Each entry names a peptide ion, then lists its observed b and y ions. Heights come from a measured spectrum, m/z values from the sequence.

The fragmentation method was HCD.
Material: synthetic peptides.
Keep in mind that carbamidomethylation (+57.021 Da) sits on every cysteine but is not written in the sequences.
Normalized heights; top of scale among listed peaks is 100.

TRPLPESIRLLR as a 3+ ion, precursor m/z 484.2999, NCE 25
1. 175.12   12.92 y1
2. 258.16   15.53 b2
3. 347.70   2.13 b6^2
4. 379.26   69.29 y6^2
5. 401.29   3.23 y3
6. 468.29   11.33 b4
7. 492.30   5.44 y8^2
8. 525.81   2.29 b9^2
9. 548.85   2.96 y9^2
10. 582.35   3.15 b10^2
11. 597.37   100.00 y10^2
12. 638.89   23.05 b11^2
13. 694.39   26.98 b6

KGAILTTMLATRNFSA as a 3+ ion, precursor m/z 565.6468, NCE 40
1. 177.09   30.27 y2
2. 257.16   9.33 b3
3. 370.24   34.16 b4
4. 483.33   22.61 b5
5. 584.38   11.77 b6
6. 594.30   10.69 y5
7. 629.37   10.03 b12^2
8. 685.42   51.07 b7
9. 695.35   59.96 y6
10. 766.38   100.00 y7
11. 816.46   34.23 b8
12. 879.47   45.04 y8
13. 1010.51   11.25 y9

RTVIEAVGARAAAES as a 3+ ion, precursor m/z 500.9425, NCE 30
1. 106.05   26.03 y1
2. 235.09   2.93 y2
3. 300.18   3.33 b5^2
4. 335.70   4.65 b6^2
5. 357.22   2.82 b3
6. 416.22   2.92 y9^2
7. 451.74   1.87 y10^2
8. 470.31   6.17 b4
9. 527.31   4.16 b10^2
10. 562.83   3.43 b11^2
11. 598.35   19.29 b12^2
12. 599.35   25.95 b5
13. 633.87   46.75 b13^2
14. 670.39   38.13 b6
15. 675.34   3.35 y7
16. 698.39   100.00 b14^2
17. 732.36   34.23 y8
18. 769.46   3.67 b7
19. 831.43   6.40 y9
20. 902.47   3.18 y10

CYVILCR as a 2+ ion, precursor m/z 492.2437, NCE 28
1. 175.12   4.96 y1
2. 281.16   0.77 y4^2
3. 324.10   43.60 b2
4. 335.15   9.82 y2
5. 423.17   27.15 b3
6. 448.23   34.59 y3
7. 536.25   2.56 b4
8. 561.32   74.46 y4
9. 649.34   0.64 b5
10. 660.39   100.00 y5
11. 823.45   12.30 y6